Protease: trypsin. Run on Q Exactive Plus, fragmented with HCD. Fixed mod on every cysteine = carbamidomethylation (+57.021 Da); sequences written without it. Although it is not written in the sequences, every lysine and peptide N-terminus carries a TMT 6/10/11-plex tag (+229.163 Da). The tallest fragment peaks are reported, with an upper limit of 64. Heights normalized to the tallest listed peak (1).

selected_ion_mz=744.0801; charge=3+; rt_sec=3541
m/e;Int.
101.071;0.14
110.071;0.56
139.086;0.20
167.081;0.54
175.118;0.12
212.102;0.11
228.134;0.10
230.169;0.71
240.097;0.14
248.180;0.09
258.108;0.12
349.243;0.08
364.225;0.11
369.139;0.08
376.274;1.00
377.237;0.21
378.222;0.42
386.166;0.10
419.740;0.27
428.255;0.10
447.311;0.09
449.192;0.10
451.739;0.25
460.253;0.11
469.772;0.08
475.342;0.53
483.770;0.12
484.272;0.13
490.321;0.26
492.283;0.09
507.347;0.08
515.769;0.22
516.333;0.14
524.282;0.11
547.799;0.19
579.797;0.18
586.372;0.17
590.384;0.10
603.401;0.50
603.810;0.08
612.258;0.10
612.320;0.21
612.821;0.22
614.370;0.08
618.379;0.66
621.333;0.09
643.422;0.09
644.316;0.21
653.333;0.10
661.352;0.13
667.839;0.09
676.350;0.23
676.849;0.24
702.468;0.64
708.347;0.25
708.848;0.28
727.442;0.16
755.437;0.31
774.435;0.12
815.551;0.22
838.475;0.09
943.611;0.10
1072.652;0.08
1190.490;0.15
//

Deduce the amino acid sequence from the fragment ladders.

In neutral form, the 3+ precursor at m/z 744.0801 has a mass of 2229.218 Da.

The y series is read from the C-terminus and starts from water plus a proton (19.018):
y1 376.274: +357.256 = K(+229.16)
y2 475.342: +99.068 = V
y3 603.401: +128.059 = Q
y4 702.468: +99.067 = V
y5 815.551: +113.083 = L/I
y6 943.611: +128.060 = Q
y7 1072.652: +129.041 = E
Remainder from the last y ion to MH+: 1157.57 = a gap (residues unknown)

b ladder from the N-terminus, baseline proton = 1.007:
b1 377.237: +376.230 = F with the terminal +229.16
b2 490.321: +113.084 = L/I
b3 618.379: +128.058 = Q
b4 755.437: +137.058 = H

Joining the ladders at b 755.437 and y 1072.652: 403.14 = a gap (residues unknown)

Reading, N- to C-terminus: FLQH<403.14>EQLVQVK (unresolved stretches are given as masses). L = Leu or Ile.

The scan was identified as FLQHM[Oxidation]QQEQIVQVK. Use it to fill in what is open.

403.14 Da is M[Oxidation]QQ, whose residues add up to 403.153.
Peptide mass: 2229.235 Da (calculated).

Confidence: firm, 99%
Matched peaks: {"y1": 376.274, "cleaved tag": 230.169, "b3": 618.379, "y4": 702.468, "Imm-H": 110.071, "y2": 475.342, "y3": 603.401, "b4 2+": 378.222, "b4": 755.437, "b9 2+ M+1": 708.848, "b2": 490.321, "b5 2+": 451.739, "b9 2+": 708.347, "y5": 815.551, "b6 2+": 515.769, "b1": 377.237, "b8 2+": 644.316, "b7 2+": 579.797, "y3-NH3": 586.372, "a4": 727.442, "int(QE-H2O)": 240.097, "Imm-Q": 101.071, "int(QE)": 258.108, "a3": 590.384, "int(QQE)": 386.166, "y6": 943.611, "int(VQ)": 228.134, "b5-CH4SO": 838.475, "y7": 1072.652, "a1": 349.243}